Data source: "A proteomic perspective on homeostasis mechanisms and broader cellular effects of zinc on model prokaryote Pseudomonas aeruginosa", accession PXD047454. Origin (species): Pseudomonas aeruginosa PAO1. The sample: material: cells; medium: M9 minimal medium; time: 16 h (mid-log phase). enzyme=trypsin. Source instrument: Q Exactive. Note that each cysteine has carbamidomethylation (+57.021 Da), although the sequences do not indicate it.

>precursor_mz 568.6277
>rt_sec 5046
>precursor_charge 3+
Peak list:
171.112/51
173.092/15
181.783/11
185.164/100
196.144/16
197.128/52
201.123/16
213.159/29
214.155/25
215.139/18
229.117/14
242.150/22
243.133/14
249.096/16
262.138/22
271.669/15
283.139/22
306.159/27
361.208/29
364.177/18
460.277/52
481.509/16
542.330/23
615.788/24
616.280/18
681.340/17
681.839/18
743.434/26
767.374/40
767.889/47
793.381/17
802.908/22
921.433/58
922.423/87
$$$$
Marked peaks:
542.330,y5
271.669,y5^2+
921.433,y9
681.340,y13^2+
767.374,y15^2+
802.908,y16^2+
171.112,b2
615.788,y12-H2O^2+
616.280,y12-NH3^2+
283.139,internal NPA
681.839,y13^2+ isotope
Peptide call: VATALQQADAGNPANLK with a sodium ion in place of a proton (+21.982 Da); the site is not settled
Posterior probability: 40%